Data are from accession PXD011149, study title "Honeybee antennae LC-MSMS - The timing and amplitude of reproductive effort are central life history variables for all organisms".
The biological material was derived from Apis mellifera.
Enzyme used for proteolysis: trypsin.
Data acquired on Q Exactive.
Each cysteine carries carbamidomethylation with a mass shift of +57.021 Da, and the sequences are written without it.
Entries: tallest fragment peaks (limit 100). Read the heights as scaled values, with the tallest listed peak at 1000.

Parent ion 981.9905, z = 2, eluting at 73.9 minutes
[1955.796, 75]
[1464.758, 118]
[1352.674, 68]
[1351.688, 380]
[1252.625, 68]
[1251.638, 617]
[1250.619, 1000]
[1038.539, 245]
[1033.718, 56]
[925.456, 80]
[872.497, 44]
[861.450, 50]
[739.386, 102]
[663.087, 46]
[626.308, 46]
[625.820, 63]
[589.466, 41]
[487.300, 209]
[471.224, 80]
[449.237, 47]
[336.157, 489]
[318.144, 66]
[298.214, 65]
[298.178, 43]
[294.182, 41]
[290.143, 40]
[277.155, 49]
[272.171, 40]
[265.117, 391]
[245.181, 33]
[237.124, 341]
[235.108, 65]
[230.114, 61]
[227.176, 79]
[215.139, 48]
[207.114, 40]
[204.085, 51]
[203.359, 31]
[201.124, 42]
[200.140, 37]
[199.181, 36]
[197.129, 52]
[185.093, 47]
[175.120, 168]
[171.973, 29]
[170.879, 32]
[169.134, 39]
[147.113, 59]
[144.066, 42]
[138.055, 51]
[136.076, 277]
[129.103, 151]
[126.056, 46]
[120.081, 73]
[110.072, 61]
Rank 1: TYAYLTPDLWHDQALR
P(correct): 99%
Chemical formula: C91H131N23O26
Calculated monoisotopic mass: 1961.9636 Da
Precursor error: +1.5 ppm
Share of listed intensity explained: 65%
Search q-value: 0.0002
Protein's organism: Apis mellifera
Fragment ions: y1 (175.120), y4 (487.300), y6 (739.386), y7 (925.456), y8 (1038.539), y10 (1250.619), y10²⁺ (625.820), y11 (1351.688), y12 (1464.758), b2 (265.117), b3 (336.157), b3-H2O (318.144), a2 (237.124), int. LT-H2O (197.129), int. YA-CO (207.114), int. LT (215.139), int. YA (235.108), int. YL (277.155), int. AYLT (449.237), imm. H (110.072), imm. Y (136.076)